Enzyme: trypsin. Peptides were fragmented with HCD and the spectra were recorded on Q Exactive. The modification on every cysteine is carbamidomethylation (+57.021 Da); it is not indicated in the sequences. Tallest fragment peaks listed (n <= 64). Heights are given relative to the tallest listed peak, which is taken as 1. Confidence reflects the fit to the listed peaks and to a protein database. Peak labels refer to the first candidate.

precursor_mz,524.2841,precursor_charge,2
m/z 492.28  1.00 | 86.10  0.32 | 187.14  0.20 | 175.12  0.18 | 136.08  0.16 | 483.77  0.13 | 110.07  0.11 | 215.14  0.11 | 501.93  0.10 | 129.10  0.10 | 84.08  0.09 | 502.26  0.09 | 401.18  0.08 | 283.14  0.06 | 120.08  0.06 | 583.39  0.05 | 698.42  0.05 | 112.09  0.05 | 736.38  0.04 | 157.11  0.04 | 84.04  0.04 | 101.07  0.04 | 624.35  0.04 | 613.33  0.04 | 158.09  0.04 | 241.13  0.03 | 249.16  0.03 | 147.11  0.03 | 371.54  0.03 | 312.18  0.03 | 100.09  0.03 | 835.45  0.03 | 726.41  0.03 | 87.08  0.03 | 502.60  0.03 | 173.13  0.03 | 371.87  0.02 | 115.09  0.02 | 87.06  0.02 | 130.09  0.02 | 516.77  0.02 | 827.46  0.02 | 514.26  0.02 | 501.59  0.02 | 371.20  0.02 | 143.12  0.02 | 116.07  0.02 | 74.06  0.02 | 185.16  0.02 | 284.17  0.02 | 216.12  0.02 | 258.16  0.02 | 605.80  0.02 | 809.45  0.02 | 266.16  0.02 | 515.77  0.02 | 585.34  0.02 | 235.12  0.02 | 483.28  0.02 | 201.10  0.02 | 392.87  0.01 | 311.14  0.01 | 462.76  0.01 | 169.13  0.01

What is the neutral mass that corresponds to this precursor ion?
By the relation M = (m/z − 1.00728) × 2, M is 1046.554 Da.

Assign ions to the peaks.
84.04  imm(E-H2O)
86.10  imm(L/I)
112.09  imm(R-NH3)
157.11  y1-H2O
158.09  y1-NH3
175.12  y1
258.16  a2
401.18  b3
492.28  p-CH4SO++
514.26  b4
515.77  p-NH3++
583.39  y5-CH4SO
585.34  a5
613.33  b5
698.42  a6
726.41  b6
809.45  b7-CH4SO
827.46  y7-CH4SO

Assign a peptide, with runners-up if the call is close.
  REDLVIM(+15.99)R (99%)

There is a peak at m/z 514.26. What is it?
At m/z 514.26 the ion is b4, which denotes the first 4 residues (REDL), charge 1+.

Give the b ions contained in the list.
b3, b4, b5 and b6.